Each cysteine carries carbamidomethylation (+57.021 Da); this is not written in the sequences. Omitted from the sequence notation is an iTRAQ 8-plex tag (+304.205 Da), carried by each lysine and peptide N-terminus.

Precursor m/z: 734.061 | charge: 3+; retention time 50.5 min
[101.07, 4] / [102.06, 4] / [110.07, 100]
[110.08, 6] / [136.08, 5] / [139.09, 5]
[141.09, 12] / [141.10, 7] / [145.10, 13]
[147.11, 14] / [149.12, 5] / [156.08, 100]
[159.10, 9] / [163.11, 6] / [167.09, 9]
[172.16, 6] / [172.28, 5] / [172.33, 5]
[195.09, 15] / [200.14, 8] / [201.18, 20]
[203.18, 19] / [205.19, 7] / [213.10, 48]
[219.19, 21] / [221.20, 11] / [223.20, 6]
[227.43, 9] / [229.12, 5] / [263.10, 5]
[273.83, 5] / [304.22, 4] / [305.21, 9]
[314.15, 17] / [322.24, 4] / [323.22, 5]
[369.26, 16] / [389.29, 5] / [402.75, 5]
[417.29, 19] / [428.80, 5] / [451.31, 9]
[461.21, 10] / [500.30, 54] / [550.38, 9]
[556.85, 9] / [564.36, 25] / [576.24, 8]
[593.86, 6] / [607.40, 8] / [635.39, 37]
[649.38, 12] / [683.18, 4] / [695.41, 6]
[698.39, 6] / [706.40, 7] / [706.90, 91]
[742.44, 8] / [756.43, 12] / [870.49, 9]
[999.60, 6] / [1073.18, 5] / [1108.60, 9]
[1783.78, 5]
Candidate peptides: {"KFDLGQDVIDFTGH": "99%"}
Modifications: only the fixed ones
Matched intensity: 56%
Bond coverage: 11 of 13
Neutral mass: 2199.161 Da
Termini: one end was not made by the enzyme
Order not shown by the fragments: F2-D3, G5-Q6
Annotated peaks: imm Q 101.07; imm H 110.07; y1 156.08; y2 213.10; DL internal 229.12; FD internal 263.10; cleaved tag 305.21; y3 314.15; b1(2+) 369.26; y4 461.21; b3(2+) 500.30; b4(2+) 556.85; y5 576.24; b6(2+) 649.38; b7-17(2+) 698.39; b7(2+) 706.90; b8(2+) 756.43; b10(2+) 870.49; b3 999.60

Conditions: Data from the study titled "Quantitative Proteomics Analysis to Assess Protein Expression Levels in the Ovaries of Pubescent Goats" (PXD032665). Organism of origin: Capra hircus. Sample details: strain: Anhui white goat; material: ovary; itraq mix: prepubertal and pubertal ovaries. Enzymatic digestion was performed using trypsin. Source instrument: Q Exactive HF.